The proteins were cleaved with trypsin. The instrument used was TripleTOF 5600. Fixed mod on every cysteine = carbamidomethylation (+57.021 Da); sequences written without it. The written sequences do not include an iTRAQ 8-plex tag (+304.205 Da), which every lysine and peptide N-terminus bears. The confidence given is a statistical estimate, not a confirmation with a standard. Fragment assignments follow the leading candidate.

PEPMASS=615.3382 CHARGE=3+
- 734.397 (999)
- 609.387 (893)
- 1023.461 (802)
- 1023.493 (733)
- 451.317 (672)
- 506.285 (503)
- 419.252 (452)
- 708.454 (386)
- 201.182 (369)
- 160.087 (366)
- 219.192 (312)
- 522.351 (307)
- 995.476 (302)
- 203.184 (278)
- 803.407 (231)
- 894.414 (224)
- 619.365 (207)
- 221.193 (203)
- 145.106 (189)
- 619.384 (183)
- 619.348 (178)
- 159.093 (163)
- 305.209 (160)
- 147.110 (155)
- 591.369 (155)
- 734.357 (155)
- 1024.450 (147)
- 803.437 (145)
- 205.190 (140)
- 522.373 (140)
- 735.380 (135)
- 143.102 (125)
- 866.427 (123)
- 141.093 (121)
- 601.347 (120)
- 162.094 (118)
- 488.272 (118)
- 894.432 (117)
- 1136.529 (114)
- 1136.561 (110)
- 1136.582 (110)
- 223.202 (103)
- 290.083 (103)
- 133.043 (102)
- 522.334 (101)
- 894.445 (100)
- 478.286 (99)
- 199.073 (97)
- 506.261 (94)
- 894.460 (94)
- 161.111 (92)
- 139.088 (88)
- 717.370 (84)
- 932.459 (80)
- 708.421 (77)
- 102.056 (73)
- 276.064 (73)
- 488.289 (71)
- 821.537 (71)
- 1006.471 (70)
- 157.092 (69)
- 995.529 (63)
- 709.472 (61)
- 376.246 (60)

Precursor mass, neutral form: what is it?
The value is 1842.993 Da, the product of (m/z − 1.00728) and 3.

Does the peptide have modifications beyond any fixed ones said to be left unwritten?
Modifications to report: none.

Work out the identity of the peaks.
Imm-E 102.056, Imm-C(cam) 133.043, int(DC) 276.064, whole tag 305.209, b_1 419.252, y_1 451.317, a_2 478.286, b_2-H2O 488.272, b_2 506.285, y_2 522.351, a_3 591.369, y_3 609.387, b_3 619.365, y_4 708.454, b_4-NH3 717.370, b_4 734.397, y_5 821.537, a_5 866.427, b_5 894.432, a_6 995.476, b_6 1023.461, b_7 1136.561

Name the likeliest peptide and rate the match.
NSLDCEIVSAK
Match confidence: very strong

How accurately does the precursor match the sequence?
Calculated m/z: 615.3396; error: -2.3 ppm.